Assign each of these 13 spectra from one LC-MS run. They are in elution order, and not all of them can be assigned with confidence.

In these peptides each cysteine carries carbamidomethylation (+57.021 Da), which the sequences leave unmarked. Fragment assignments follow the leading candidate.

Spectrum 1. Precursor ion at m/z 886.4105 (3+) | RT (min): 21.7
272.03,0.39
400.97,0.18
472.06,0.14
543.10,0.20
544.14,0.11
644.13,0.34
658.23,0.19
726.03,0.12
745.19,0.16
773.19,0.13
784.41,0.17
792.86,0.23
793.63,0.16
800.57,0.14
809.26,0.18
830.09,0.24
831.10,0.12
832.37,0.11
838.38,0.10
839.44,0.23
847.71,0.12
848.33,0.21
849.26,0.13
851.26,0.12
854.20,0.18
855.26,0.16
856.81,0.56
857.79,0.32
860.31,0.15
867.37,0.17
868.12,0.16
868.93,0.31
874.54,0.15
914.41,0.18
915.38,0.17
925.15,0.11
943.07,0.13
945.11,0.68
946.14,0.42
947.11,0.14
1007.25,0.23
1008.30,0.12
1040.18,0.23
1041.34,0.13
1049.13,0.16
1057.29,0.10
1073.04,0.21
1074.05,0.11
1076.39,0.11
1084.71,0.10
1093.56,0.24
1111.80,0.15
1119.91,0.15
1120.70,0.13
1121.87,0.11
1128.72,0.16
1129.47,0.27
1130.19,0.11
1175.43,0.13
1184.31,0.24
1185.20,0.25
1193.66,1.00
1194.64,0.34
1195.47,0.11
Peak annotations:
- y2 +PR, 272.03
- y3 +E, 400.97
- y4 +A, 472.06
- y5 +A, 543.10
- y6 +T, 644.13
- y7 +E, 773.19
- y8 +G, 830.09
- y9 +N(deam), 945.11
- y10 +Q, 1073.04
- y12(2+) +NQ, 658.23
- y14(2+) +SS, 745.19
- y15(2+) +Q, 809.26
- b8, 726.03
- b9 +Q, 854.20
- b10 +A, 925.15
- b11 +D, 1040.18
- b16(2+), 792.86
- b17(2+) +Q, 856.81
- b18(2+) +N(deam), 914.41
- b19(2+) +G, 943.07
- b20(2+) +E, 1007.25
- b22(2+) +TA, 1093.56
- b23(2+) +A, 1128.72
- b24(2+) +E, 1193.66
- b23-18(2+), 1119.91
- y11-17 or b24-18(2+), 1184.31
- y8 iso1, 831.10
- y9 iso1, 946.14
- b11 iso1, 1041.34
- y10 iso1, 1074.05
Likeliest peptide: KPAAETGAQADQSSNQQN(deam)GETAAEPR
Probability correct: 98%
Lower-ranked matches: none

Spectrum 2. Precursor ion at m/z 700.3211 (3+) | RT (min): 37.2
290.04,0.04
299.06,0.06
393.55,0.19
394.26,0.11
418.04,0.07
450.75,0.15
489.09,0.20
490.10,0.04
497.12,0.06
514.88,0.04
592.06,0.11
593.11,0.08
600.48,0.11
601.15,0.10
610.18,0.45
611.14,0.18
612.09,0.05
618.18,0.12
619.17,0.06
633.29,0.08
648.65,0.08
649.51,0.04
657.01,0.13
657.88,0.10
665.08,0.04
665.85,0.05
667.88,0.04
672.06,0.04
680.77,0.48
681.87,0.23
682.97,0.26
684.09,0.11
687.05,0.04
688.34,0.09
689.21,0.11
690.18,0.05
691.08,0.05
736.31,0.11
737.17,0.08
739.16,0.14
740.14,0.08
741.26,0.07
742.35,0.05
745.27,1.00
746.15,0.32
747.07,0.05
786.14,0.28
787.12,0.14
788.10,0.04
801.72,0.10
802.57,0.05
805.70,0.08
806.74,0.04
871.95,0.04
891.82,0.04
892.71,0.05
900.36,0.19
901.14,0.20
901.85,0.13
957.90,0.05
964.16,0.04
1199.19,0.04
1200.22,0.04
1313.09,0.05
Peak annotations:
- y2 +DR, 290.04
- y3 +Q, 418.04
- y4 +A, 489.09
- y5 +E, 618.18
- y6 +A, 689.21
- y7 +P, 786.14
- y7(2+), 393.55
- y8 +N, 900.36
- y8(2+), 450.75
- y9(2+) +Q, 514.88
- y12(2+) +CN(deam)G, 680.77
- y13(2+) +E, 745.27
- y14(2+) +L, 801.72
- y16(2+) +PT, 901.14
- y17(2+) +N, 957.90
- b3 +AIN, 299.06
- b5 +PT, 497.12
- b6 +L, 610.18
- b7 +E, 739.16
- b12(2+), 657.01
- b15(2+) +PAE, 805.70
- y13-18(2+), 736.31
- y16-18(2+), 891.82
- b11(2+) or y11(2+), 600.48
- y4 iso1, 490.10
- b6 iso1, 611.14
- y5 iso1, 619.17
- y6 iso1, 690.18
- b7 iso1, 740.14
- y7 iso1, 787.12
Likeliest peptide: AINPTLECN(deam)GQNPAEAQDR
Probability correct: 90%
Lower-ranked matches: none

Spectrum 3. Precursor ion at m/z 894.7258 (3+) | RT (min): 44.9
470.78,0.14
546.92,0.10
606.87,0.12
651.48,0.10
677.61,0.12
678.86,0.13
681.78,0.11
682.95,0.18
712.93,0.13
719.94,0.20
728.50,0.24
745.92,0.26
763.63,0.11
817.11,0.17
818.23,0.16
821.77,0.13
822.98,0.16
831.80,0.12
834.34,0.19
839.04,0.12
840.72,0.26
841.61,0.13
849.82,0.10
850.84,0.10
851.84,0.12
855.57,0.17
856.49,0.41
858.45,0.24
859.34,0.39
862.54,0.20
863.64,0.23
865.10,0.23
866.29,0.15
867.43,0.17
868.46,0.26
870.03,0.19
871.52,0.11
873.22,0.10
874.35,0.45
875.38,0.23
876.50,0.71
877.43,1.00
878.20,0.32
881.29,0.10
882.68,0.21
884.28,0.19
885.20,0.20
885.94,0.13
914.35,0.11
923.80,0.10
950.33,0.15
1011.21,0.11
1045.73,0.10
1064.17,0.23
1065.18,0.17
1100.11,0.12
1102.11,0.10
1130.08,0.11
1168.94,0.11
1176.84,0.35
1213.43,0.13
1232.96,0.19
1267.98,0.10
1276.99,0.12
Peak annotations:
- y14(2+), 834.34
- y21(2+), 1176.84
- y23(2+) +EA, 1276.99
- b9-18, 881.29
- b23(2+) or y23-18(2+), 1267.98
Likeliest peptide: KEAPAGDDDDDLDLFGDETEEEKK picked at isotope +1
Probability correct: 55%
Lower-ranked matches: none

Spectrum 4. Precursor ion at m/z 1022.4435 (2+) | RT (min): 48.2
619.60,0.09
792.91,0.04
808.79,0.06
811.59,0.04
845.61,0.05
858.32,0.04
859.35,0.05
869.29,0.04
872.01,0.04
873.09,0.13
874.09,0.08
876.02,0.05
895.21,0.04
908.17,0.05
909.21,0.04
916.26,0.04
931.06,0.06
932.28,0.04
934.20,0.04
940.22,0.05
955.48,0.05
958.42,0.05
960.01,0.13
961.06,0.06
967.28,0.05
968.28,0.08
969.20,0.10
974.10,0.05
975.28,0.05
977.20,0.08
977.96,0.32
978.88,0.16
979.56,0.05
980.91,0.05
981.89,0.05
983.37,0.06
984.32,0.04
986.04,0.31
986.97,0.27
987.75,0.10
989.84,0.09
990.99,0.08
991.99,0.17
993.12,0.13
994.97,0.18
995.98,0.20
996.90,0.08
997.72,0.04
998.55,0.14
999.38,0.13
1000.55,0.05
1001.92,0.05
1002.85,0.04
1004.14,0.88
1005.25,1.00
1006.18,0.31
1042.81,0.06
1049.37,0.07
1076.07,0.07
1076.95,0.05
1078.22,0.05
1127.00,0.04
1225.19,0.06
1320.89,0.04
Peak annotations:
- y7, 811.59
- b10, 934.20
- b11 +D, 1049.37
- b10-18, 916.26
Likeliest peptide: SGNSSDDGVN(deam)DSPFDITSTK
Probability correct: 30%
Lower-ranked matches: SGNSSDDGVNDSPFDITSTK picked at isotope +1 [20%]; SGN(deam)SSDDGVNDSPFDITSTK [5%]

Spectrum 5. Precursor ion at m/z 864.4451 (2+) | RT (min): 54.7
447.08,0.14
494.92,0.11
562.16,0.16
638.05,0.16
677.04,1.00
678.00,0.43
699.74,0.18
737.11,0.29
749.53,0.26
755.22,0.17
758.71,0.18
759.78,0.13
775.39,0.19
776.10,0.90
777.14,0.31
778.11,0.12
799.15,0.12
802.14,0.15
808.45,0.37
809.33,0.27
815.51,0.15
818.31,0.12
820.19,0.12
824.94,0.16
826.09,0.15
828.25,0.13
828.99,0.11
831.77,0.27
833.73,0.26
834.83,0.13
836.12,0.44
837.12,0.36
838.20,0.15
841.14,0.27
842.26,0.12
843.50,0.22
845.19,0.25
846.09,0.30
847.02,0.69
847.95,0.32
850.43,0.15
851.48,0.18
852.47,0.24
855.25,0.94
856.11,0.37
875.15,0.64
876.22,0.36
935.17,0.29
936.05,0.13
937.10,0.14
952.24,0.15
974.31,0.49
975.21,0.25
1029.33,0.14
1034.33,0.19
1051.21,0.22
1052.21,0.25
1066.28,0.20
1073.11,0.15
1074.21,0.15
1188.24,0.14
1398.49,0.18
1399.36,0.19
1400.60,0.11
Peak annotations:
- y5, 447.08
- y6 +D, 562.16
- y7 +N(deam), 677.04
- y8 +V, 776.10
- y9 +V, 875.15
- y10 +V, 974.31
- y12 +DV, 1188.24
- y14 +PL, 1398.49
- y14(2+), 699.74
- b9, 952.24
- b10 +V, 1051.21
- b6-17, 638.05
- b7-17, 737.11
- b9-17, 935.17
- b10-17, 1034.33
- p-18(2+), 855.25
- y7 iso1, 678.00
- y8 iso1, 777.14
- y9 iso1, 876.22
- b9-17 iso1, 936.05
- y10 iso1, 975.21
- y14 iso1, 1399.36
Likeliest peptide: QNSPLDVVVVN(deam)DSGGVK
Probability correct: 98%
Lower-ranked matches: none

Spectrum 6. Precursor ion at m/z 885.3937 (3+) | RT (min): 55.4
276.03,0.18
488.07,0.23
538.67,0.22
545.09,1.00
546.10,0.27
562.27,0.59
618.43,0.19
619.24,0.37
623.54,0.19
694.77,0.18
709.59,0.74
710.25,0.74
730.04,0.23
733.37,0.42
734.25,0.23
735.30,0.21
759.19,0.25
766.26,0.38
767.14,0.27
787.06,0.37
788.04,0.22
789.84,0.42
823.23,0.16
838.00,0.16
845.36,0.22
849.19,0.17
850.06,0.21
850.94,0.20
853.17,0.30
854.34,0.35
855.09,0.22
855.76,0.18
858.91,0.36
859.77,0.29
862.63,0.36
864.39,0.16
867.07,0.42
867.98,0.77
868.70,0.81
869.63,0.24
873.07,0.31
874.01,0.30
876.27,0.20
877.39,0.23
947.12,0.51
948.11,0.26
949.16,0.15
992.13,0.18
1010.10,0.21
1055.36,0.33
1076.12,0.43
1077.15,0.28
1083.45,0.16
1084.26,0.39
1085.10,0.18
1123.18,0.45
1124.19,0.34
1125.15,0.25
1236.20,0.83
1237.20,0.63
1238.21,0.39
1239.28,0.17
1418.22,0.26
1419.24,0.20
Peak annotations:
- y2 +TR, 276.03
- y5 +GPD, 545.09
- y7 +GQ, 730.04
- y8 +G, 787.06
- y9 +C, 947.12
- y10 +E, 1076.12
- y10(2+), 538.67
- y12(2+) +GL, 623.54
- y14 +N(deam)G, 1418.22
- y14(2+), 710.25
- y15(2+) +I, 766.26
- y16(2+) +I, 823.23
- b10, 1123.18
- b11 +I, 1236.20
- b14(2+) +N(deam)GG, 733.37
- b15(2+) +L, 789.84
- b16(2+) +E, 854.34
- b20(2+), 1055.36
- b9-18, 992.13
- b16-18(2+), 845.36
- y4 or b5, 488.07
- b9 or y19(2+), 1010.10
- y20(2+) or b21(2+), 1084.26
- y5 iso1, 546.10
- y8 iso1, 788.04
- y9 iso1, 948.11
- y10 iso1, 1077.15
- b10 iso1, 1124.19
- b11 iso1, 1237.20
- y14 iso1, 1419.24
Likeliest peptide: LPGYGM(ox)CTNIIN(deam)GGLECGGQGPDTR
Probability correct: 75%
Lower-ranked matches: none

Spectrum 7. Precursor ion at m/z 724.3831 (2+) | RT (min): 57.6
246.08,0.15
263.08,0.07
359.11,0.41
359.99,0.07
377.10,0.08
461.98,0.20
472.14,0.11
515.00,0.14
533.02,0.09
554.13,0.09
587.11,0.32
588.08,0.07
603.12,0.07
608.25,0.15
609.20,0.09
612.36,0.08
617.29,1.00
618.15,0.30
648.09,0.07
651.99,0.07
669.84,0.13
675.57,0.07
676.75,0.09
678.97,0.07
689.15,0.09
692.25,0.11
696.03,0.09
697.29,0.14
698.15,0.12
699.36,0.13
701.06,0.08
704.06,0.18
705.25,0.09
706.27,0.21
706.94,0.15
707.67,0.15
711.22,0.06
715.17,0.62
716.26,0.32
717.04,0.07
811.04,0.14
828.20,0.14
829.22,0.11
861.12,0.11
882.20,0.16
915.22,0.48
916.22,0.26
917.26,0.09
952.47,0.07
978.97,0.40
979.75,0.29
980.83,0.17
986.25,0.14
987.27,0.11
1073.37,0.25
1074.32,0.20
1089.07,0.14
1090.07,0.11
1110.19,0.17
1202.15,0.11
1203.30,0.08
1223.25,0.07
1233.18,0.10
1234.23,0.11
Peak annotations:
- y2 +AR, 246.08
- y3 +I, 359.11
- y4 +I, 472.14
- y5 +D, 587.11
- y7 +LQ, 828.20
- y8 +S, 915.22
- y9 +A, 986.25
- y10 +S, 1073.37
- y11 +C, 1233.18
- y11(2+), 617.29
- b4, 461.98
- b5 +A, 533.02
- b8 +SLQ, 861.12
- y6-18, 697.29
- b5-18, 515.00
- b6-17, 603.12
- y3 iso1, 359.99
- y5 iso1, 588.08
- y8 iso1, 916.22
- y10 iso1, 1074.32
Likeliest peptide: TLCSASLQDIIAR
Probability correct: 99%
Lower-ranked matches: none

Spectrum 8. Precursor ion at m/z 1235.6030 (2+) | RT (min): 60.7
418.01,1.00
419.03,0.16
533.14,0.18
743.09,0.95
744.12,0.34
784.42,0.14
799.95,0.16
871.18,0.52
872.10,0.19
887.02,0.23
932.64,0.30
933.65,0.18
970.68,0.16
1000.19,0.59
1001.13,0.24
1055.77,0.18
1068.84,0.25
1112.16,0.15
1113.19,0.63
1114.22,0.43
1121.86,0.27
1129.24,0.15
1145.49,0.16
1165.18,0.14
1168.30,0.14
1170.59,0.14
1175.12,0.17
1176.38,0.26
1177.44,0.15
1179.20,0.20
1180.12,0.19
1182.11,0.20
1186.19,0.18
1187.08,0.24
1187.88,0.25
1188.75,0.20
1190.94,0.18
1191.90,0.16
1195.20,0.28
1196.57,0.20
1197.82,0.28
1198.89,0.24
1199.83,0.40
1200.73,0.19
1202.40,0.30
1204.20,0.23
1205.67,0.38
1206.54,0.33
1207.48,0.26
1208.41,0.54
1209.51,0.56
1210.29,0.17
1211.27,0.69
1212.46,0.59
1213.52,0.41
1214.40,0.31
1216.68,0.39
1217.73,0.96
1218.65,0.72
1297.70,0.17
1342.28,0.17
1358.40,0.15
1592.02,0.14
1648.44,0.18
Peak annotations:
- y4, 418.01
- y5 +N(deam), 533.14
- y7 +PI, 743.09
- y8 +K, 871.18
- y9 +E, 1000.19
- y10 +I, 1113.19
- y15, 1648.44
- y20(2+), 1121.86
- b10, 1129.24
- y4 iso1, 419.03
- y7 iso1, 744.12
- y8 iso1, 872.10
- y9 iso1, 1001.13
- y10 iso1, 1114.22
Likeliest peptide: VEELSYTGSYLDIEKPIN(deam)AGDR
Probability correct: 95%
Lower-ranked matches: none

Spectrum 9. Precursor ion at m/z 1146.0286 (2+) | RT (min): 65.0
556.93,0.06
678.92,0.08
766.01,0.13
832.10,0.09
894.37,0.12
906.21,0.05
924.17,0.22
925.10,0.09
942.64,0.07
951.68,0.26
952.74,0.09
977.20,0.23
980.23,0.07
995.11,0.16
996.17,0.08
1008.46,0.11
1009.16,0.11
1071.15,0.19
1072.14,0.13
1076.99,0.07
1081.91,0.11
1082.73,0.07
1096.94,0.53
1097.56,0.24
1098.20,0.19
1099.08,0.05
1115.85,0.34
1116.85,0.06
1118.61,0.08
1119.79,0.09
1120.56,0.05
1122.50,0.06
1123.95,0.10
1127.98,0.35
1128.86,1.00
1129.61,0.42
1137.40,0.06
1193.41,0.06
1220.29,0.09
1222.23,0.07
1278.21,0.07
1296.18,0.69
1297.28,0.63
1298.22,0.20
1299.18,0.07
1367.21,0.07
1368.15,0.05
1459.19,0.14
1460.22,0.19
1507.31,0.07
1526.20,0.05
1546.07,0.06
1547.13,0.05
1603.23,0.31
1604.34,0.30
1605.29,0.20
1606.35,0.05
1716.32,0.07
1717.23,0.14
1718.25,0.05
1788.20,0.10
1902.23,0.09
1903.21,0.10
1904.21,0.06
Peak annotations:
- y7, 678.92
- y8 +S, 766.01
- y10 +GT, 924.17
- y11 +F, 1071.15
- y13 +PQ, 1296.18
- y14 +Y, 1459.19
- y16 +GS, 1603.23
- y17 +L, 1716.32
- y18(2+) +A, 894.37
- y19(2+) +N(deam), 951.68
- y20(2+) +I, 1008.46
- y21(2+) +F, 1081.91
- b9, 832.10
- b10 +Y, 995.11
- b12 +PQ, 1220.29
- b13 +F, 1367.21
- y10-18, 906.21
- y13-18, 1278.21
- y19-18(2+), 942.64
- b6-18, 556.93
- b10-18, 977.20
- b15-18, 1507.31
- y10 iso1, 925.10
- b10 iso1, 996.17
- y11 iso1, 1072.14
- y13 iso1, 1297.28
- b13 iso1, 1368.15
- y16 iso1, 1604.34
Likeliest peptide: GAFIN(deam)ALGSYPQFGTSGSSDDAK
Probability correct: 95%
Lower-ranked matches: none

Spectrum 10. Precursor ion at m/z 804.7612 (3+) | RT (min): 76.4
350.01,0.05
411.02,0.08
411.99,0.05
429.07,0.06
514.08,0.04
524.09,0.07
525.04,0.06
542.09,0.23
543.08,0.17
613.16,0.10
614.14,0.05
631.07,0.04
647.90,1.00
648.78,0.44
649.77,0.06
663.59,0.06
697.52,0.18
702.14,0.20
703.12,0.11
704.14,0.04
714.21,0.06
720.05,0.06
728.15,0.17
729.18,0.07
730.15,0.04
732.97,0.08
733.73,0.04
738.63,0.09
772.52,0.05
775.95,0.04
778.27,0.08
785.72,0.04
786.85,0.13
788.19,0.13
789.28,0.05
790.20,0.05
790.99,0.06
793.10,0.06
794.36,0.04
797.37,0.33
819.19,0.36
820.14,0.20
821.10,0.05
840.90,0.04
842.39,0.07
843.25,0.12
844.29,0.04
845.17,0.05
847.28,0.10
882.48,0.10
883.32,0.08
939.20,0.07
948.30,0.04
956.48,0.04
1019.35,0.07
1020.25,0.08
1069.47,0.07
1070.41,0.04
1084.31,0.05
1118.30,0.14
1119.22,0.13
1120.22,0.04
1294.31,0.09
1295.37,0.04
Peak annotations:
- y6, 613.16
- y7 +D, 728.15
- y10 +DQI, 1084.31
- y12(2+) +PI, 647.90
- y13(2+) +V, 697.52
- y15(2+) +EA, 797.37
- y16(2+) +V, 847.28
- y17(2+) +A, 882.48
- b8, 819.19
- b9 +E, 948.30
- b10 +A, 1019.35
- b11 +V, 1118.30
- b15(2+), 786.85
- b16(2+) +I, 843.25
- b21(2+), 1069.47
- y15-18(2+), 788.19
- b6-18, 631.07
- b7-18, 702.14
- y6 iso1, 614.14
- b7-18 iso1, 703.12
- y7 iso1, 729.18
- b8 iso1, 820.14
Likeliest peptide: SYADVIAVEAVPIDQIDPAAVQK
Probability correct: 90%
Lower-ranked matches: none

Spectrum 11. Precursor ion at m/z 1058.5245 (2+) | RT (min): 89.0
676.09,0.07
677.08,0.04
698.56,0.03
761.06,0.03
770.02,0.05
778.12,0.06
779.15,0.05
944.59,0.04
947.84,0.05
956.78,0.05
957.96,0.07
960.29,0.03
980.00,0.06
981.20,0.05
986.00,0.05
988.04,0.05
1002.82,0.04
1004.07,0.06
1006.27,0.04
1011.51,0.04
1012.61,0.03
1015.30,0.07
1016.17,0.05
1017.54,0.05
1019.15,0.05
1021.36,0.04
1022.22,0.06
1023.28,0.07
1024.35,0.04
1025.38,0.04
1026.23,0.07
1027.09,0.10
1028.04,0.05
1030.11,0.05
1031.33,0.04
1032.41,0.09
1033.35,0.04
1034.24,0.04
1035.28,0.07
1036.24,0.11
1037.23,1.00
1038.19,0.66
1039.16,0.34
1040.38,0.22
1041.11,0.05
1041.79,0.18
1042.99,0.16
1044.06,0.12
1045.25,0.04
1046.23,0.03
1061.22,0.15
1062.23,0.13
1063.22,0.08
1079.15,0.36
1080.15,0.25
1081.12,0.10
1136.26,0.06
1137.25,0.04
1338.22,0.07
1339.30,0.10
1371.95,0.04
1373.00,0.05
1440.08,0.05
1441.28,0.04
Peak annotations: none made
Likeliest peptide: none found

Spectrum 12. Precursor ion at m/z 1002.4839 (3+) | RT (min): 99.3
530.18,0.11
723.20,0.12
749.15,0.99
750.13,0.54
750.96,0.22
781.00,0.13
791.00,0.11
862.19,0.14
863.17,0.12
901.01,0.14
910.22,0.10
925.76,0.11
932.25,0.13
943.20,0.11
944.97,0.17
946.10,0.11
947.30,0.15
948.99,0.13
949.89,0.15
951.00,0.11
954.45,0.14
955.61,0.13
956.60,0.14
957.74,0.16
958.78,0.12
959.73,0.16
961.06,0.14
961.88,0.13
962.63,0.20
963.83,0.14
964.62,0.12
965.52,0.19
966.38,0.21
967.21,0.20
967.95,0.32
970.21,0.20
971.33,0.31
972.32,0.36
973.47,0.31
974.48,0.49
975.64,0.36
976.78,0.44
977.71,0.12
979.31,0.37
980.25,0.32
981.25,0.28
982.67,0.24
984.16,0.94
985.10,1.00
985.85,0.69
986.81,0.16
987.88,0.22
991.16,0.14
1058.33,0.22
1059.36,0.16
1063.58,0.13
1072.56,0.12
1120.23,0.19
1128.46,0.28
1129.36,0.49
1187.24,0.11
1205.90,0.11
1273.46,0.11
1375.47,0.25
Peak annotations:
- y6, 749.15
- b20(2+), 1128.46
- b22(2+) +PG, 1205.90
- y6 iso1, 750.13
Likeliest peptide: TLCEDGDPMDVLVLMQEPVIPGCFLR picked at isotope +1
Probability correct: 50%
Lower-ranked matches: TLCEDGDPMDVLVLMQ(deam)EPVIPGCFLR [10%]

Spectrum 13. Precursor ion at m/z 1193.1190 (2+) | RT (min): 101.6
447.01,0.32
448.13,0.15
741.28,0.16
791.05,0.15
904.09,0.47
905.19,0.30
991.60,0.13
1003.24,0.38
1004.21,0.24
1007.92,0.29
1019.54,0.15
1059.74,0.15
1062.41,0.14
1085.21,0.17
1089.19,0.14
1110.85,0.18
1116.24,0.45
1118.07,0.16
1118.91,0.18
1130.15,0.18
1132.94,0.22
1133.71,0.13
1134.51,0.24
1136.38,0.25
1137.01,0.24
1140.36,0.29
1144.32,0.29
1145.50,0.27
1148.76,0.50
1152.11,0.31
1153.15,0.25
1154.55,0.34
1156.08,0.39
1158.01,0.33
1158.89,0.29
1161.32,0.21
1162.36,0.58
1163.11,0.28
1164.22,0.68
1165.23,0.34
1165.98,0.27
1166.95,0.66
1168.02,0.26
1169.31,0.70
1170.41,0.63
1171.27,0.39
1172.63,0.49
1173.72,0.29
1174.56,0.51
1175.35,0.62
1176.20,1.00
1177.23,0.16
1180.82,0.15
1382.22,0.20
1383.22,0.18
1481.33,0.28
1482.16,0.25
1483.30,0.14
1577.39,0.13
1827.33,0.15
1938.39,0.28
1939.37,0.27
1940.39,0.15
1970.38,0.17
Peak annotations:
- y4, 447.01
- y8, 791.05
- y9 +L, 904.09
- y10 +V, 1003.24
- y11 +L, 1116.24
- b15, 1382.22
- b16 +V, 1481.33
- b17-17, 1577.39
- y9 iso1, 905.19
- y10 iso1, 1004.21
- b15 iso1, 1383.22
- b16 iso1, 1482.16
Likeliest peptide: TANEPSAGTQAAVALVLSGSLPSPF
Probability correct: 25%
Lower-ranked matches: none

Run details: Peptides were produced with trypsin as the protease. Fragmentation | CID. Fragment tolerance: 0.5 m/z.